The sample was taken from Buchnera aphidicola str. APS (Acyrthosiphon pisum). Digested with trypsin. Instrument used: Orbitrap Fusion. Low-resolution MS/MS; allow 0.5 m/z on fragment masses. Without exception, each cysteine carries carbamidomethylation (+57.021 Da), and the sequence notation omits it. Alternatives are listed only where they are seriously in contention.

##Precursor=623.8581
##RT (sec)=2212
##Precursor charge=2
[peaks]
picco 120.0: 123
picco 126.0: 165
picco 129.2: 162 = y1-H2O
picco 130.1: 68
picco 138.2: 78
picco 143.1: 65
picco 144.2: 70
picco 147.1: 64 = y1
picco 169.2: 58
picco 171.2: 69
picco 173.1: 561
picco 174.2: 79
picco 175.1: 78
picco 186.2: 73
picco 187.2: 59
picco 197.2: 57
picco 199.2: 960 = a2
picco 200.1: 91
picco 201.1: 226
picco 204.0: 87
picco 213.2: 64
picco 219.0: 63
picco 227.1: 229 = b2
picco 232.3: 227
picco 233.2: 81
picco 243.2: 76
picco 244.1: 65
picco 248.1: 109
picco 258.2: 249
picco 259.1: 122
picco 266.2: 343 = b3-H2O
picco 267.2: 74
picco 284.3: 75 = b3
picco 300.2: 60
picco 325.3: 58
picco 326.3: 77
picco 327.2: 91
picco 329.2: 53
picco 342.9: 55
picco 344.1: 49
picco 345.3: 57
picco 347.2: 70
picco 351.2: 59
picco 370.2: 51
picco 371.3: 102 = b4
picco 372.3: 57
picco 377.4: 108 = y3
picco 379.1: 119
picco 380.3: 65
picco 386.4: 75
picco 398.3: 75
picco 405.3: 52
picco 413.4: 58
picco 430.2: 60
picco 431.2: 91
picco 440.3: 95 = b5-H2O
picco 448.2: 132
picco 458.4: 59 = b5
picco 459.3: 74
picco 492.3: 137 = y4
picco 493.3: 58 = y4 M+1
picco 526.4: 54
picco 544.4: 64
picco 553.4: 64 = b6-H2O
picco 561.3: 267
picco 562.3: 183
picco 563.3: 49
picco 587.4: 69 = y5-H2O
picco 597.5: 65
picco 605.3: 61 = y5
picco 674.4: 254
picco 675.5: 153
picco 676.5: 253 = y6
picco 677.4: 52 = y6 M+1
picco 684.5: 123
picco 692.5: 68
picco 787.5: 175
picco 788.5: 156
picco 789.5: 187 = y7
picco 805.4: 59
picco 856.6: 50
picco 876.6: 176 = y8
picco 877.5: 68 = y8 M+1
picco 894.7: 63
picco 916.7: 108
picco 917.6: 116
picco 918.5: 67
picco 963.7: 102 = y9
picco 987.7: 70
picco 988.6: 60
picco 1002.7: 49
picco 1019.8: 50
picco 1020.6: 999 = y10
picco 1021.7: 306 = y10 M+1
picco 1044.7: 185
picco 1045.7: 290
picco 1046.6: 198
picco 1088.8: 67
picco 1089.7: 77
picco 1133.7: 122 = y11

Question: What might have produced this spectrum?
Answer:
#1 IIGSSIAIDMVK 99%

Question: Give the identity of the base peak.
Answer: The identity of the m/z 1020.6 peak is y10: the last 10 residues (GSSIAIDMVK), charge 1+.

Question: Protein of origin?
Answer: 5,10-methylenetetrahydrofolate reductase (metF, P57154), residues 251 to 262.

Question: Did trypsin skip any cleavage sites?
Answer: Zero.